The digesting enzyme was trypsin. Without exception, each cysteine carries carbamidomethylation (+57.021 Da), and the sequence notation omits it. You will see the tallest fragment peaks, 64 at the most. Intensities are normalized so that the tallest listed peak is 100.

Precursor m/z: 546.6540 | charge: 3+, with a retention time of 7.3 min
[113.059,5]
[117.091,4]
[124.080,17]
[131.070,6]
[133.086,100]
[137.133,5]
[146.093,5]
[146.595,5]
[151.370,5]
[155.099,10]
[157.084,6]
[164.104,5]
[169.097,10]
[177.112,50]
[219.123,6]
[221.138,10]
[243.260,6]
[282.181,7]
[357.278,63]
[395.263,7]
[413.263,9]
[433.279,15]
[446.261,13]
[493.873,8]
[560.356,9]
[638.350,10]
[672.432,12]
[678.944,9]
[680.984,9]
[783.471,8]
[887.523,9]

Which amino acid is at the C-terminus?
Lysine, i.e. K.

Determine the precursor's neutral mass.
From (m/z − 1.00728) × 3 we get 1636.940 Da.

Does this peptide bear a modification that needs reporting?
None to report.

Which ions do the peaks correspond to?
169.097 (b2) | 282.181 (b3) | 395.263 (b4) | 446.261 (y4) | 638.350 (b6) | 672.432 (y6) | 783.471 (y7-NH3) | 887.523 (y8)

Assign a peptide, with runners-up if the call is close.
1) PAILENLSQLLGLEK	99%

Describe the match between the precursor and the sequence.
With a calculated m/z of 546.6539, the error comes to +0.1 ppm.

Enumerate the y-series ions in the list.
y4, y6 and y8.